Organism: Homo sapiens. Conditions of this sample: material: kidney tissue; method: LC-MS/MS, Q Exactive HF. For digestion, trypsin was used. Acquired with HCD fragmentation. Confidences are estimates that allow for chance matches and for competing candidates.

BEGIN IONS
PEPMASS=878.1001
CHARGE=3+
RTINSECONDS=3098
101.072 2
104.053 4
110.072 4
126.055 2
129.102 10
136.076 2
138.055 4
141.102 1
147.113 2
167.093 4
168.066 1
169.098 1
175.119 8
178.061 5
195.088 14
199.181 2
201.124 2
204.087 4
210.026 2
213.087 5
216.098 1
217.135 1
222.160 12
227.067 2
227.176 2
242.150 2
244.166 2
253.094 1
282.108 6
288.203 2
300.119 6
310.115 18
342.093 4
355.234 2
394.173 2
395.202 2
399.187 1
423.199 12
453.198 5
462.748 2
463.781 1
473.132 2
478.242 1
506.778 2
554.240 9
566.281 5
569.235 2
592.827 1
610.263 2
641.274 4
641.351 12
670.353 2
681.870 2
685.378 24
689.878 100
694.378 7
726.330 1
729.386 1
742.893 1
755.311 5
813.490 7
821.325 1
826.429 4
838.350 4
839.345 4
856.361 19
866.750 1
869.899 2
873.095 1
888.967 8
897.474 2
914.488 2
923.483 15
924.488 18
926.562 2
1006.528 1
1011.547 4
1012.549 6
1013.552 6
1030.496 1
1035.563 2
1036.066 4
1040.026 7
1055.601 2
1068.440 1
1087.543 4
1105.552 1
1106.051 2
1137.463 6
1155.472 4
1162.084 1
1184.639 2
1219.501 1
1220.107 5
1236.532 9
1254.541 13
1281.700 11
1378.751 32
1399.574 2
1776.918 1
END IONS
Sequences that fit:
1) GHDLMSNTPDSVPPEELKPYHIR: high
Formula: C115H178N32O37S
Calculated monoisotopic mass: 2631.2751 Da
Share of listed intensity explained: 70%
Backbone bonds with an ion: 17 of 22
Protein: Aspartate--tRNA ligase, mitochondrial (DARS2, Q6PI48)
Organism: Homo sapiens
Residues whose order the peaks leave open: G1-H2, P9-D10, L17-K18, P19-H21
Fragment ions:
  689.878 y11++
  1378.751 y11+
  685.378 y5+
  856.361 b8+
  310.115 b3+
  195.088 b2+
  1254.541 b12+
  641.351 y10++
  423.199 b4+
  1281.700 y10+
  554.240 b5+
  1236.532 b12-H2O+
  175.119 y1+
  888.967 y15++
  694.378 PPEELK internal
  1040.026 y18++
  282.108 PDS-H2O internal
  300.119 PDS internal
  1137.463 b11-H2O+
  755.311 b7+
  213.087 PD internal
  453.198 PPEE internal
  566.281 PPEEL internal
  110.072 immonium H
  839.345 b8-NH3+
  838.350 b8-H2O+
  167.093 a2+
  641.274 b6+
  104.053 immonium M
  1155.472 b11+
  1106.051 y19++ 13C
  926.562 y7+
  136.076 immonium Y
  1055.601 y8+
  1184.639 y9+
  288.203 y2+
  395.202 a4+
  569.235 b11-H2O++
  216.098 NT internal
  1068.440 b10+
  253.094 HD internal
  399.187 PDSV internal
  1776.918 y15+
  463.781 y7++
  1105.552 y19++
  1162.084 y20++
  592.827 y9++